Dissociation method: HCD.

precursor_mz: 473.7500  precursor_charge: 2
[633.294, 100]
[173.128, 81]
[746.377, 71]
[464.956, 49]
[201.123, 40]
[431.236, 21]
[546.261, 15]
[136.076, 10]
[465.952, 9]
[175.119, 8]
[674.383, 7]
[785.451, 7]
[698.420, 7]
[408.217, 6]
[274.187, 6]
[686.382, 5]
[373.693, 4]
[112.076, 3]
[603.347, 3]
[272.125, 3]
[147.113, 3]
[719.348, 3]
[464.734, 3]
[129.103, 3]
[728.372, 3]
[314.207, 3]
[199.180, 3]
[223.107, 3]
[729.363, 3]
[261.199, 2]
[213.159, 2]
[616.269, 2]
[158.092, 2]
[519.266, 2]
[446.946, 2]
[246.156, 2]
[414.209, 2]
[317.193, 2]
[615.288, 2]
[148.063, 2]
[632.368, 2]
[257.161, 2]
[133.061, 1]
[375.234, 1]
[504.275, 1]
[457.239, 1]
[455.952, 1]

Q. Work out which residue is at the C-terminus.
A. That is arginine (R).

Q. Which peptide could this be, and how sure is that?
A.
1. SLISDNAAR: 99%

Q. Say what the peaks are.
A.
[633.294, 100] [y6]
[173.128, 81] [a2]
[746.377, 71] [y7]
[464.956, 49] [?]
[201.123, 40] [b2]
[431.236, 21] [y4]
[546.261, 15] [y5]
[136.076, 10] [?]
[465.952, 9] [?]
[175.119, 8] [y1]
[674.383, 7] [?]
[785.451, 7] [?]
[698.420, 7] [?]
[408.217, 6] [?]
[274.187, 6] [?]
[686.382, 5] [?]
[373.693, 4] [y7^2+]
[112.076, 3] [?]
[603.347, 3] [?]
[272.125, 3] [?]
[147.113, 3] [?]
[719.348, 3] [?]
[464.734, 3] [?]
[129.103, 3] [?]
[728.372, 3] [y7-18]
[314.207, 3] [b3]
[199.180, 3] [?]
[223.107, 3] [?]
[729.363, 3] [?]
[261.199, 2] [?]
[213.159, 2] [?]
[616.269, 2] [y6-17]
[158.092, 2] [y1-17]
[519.266, 2] [?]
[446.946, 2] [?]
[246.156, 2] [y2]
[414.209, 2] [y4-17]
[317.193, 2] [y3]
[615.288, 2] [y6-18]
[148.063, 2] [?]
[632.368, 2] [?]
[257.161, 2] [?]
[133.061, 1] [?]
[375.234, 1] [?]
[504.275, 1] [?]
[457.239, 1] [?]
[455.952, 1] [?]

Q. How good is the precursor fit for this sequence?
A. With a calculated m/z of 473.7513, the error comes to -2.7 ppm.

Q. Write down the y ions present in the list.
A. y1, y2, y3, y4, y5, y6 and y7.

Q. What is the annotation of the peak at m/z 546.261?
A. m/z 546.261 is labelled y5, which refers to the last 5 residues (DNAAR), charge 1+.

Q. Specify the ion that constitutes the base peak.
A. The ion y6 accounts for m/z 633.294: the last 6 residues (SDNAAR), charge 1+.